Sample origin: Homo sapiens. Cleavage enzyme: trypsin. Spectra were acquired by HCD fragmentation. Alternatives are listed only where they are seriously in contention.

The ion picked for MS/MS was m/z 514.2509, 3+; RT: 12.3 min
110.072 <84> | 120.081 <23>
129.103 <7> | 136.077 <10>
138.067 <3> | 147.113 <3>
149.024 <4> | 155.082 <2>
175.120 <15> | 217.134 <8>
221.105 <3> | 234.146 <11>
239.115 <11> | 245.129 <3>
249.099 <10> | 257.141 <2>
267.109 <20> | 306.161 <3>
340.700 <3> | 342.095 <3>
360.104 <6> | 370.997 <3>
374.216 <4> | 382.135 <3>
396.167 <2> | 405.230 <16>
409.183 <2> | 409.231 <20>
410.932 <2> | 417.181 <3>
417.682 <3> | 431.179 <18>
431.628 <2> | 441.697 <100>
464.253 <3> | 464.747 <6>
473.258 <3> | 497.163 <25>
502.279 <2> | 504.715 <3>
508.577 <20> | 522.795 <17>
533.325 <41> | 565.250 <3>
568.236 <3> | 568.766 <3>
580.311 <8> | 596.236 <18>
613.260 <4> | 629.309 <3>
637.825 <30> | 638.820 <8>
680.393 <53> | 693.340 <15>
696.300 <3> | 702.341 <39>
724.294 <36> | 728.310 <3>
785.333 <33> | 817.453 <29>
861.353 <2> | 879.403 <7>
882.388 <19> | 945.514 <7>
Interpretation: HEDDVQHFKVMR, very strong, 99%
Modifications: none
Elemental formula: C66H101N21O20S
Calculated monoisotopic mass: 1539.7252 Da
Precursor error: +3.6 ppm
Matched intensity: 70%
Order not fixed by the main ion series: none
Peaks accounted for:
mz,ion
110.072,H immonium
120.081,F immonium
175.120,y1
239.115,a2
249.099,b2-H2O
267.109,b2
306.161,y2
340.700,y5^2+
342.095,int. EDD-H2O
360.104,int. EDD
382.135,b3
405.230,y3
409.231,y6^2+
431.179,b7^2+
464.747,y7-NH3^2+
473.258,y7^2+
497.163,b4
504.715,b8^2+
508.577,precursor-NH3^3+
522.795,y8^2+
533.325,y4
568.236,a5
568.766,b9^2+
580.311,y9^2+
596.236,b5
629.309,y10-NH3^2+
637.825,y10^2+
680.393,y5
693.340,y11-H2O^2+
696.300,a6
702.341,y11^2+
724.294,b6
817.453,y6
861.353,b7
945.514,y7